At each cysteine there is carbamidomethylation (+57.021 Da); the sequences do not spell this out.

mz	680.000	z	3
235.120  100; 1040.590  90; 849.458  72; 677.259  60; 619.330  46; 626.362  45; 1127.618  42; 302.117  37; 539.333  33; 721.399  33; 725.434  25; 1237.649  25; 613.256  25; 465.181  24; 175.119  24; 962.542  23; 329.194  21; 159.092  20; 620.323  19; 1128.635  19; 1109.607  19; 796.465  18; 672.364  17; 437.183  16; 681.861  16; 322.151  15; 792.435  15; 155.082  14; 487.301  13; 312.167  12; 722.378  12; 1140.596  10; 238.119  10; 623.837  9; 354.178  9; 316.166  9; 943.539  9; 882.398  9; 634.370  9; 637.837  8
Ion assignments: 175.119 is y1, 329.194 is y3, 539.333 is y5, 626.362 is y6, 725.434 is y7, 796.465 is y8, 943.539 is y9, 1040.590 is y10, 1127.618 is y11, 155.082 is b2, 302.117 is b3, 465.181 is b4, 677.259 is b6, 312.167 is y3-17, 1109.607 is y11-18, 623.837 is y12-18(2+), 672.364 is y13-18(2+), 238.119 is b3-64, 437.183 is a4, 235.120 is PH internal, 316.166 is PFA internal, 322.151 is PHS internal
Call: PGM(+15.99)YPDPHSPFAVSPIPGR (high, 99%)
Mods: oxidation on M3
Calculated monoisotopic mass: 2036.9778 Da
Intensity explained: 63%
Bond coverage: 13 of 18
From protein: ETS translocation variant 3 (ETV3, P41162)
Order not shown by the fragments: P1-G2, P5-D6, P7-H8, P15-I16, P17-G18

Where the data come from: Sample source (organism): Homo sapiens. The proteins were cleaved with trypsin. The peptide ions were fragmented by HCD.